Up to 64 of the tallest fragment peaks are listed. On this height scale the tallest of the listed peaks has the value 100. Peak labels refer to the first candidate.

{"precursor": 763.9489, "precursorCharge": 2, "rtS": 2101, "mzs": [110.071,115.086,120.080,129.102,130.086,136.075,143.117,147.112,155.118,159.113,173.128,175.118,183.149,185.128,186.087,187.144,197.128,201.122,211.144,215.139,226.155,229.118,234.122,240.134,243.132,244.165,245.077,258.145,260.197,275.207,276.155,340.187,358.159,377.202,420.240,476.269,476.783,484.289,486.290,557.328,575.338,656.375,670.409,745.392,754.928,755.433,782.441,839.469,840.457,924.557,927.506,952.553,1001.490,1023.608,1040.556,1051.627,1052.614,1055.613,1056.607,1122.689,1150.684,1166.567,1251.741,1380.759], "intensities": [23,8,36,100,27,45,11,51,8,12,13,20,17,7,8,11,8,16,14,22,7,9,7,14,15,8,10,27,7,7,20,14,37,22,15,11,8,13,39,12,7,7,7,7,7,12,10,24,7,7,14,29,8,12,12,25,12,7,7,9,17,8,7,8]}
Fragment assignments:
147.112  y1+
276.155  y2+
377.202  y3+
476.269  y4+
575.338  y5+
484.289  b4+
782.441  b7+
839.469  b8+
420.240  b8++
952.553  b9+
476.783  b9++
1051.627  b10+
1150.684  b11+
1251.741  b12+
129.102  y1-H2O+
130.086  y1-NH3+
258.145  y2-H2O+
557.328  y5-H2O+
670.409  y6-H2O+
927.506  y9-NH3+
924.557  a9+
1122.689  a11+
755.433  precursor-NH3++
Rank 1: RLVDVAQGIVVTEK
Confidence in the match: 99%
Modifications: none
Precursor mass error: +0.3 ppm
Intensity explained: 46%
Bond coverage: 8 of 13
Observed mass: 1525.883 Da
Residues the ladder does not order: R1-D4, V5-Q7

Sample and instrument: Proteolysis was carried out with trypsin. Mass spectrometer: Orbitrap Exploris 480. Fragmentation method: HCD.